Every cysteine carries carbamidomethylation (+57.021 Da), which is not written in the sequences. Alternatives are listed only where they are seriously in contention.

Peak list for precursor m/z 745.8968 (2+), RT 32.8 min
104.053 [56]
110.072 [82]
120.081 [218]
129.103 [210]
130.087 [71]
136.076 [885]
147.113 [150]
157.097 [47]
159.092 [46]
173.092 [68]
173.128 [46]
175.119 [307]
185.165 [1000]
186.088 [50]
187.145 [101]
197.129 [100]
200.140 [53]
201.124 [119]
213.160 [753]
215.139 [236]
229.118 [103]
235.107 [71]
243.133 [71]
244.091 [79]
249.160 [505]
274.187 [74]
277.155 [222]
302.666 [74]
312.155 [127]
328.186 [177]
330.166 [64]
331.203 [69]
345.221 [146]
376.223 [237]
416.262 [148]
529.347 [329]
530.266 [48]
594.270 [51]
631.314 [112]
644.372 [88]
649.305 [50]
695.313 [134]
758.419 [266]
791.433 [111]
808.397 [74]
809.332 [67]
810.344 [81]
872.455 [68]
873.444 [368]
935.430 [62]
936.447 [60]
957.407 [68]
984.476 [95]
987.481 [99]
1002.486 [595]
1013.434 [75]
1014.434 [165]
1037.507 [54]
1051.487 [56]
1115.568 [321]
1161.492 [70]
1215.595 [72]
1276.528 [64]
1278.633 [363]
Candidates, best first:
  VIYLEDNDIAAVR, probability 99%
Elemental formula: C66H107N17O22; Theoretical neutral mass: 1489.7777 Da; Precursor mass error: +0.9 ppm; From protein: glutamine--fructose-6-phosphate transaminase (isomerizing) (EmuJ_000097800, A0A087VYF2); Species: Echinococcus multilocularis; Measured neutral mass: 1489.779 Da; Order not fixed by the main ion series: V1-I2
Matched peaks: 185.165: a2, 136.076: Imm-Y, 213.160: b2, 1002.486: y9, 249.160: int. IY-CO, 873.444: y8, 1278.633: y11, 529.347: y5, 1115.568: y10, 175.119: y1, 758.419: y7, 376.223: b3, 215.139: int. LE-CO, 277.155: int. IY, 416.262: y4, 345.221: y3, 201.124: int. DI-CO, 229.118: int. DI, 984.476: y9-H2O, 644.372: y6, 274.187: y2, 243.133: int. LE

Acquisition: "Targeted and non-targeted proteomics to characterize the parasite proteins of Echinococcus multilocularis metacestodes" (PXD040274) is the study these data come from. The biological material was derived from Echinococcus multilocularis. Sample details: material: metacestode vesicle tissue; method: nanoLC C18, Q Exactive, data-dependent label-free. The protease used was trypsin. Fragmentation was carried out by HCD.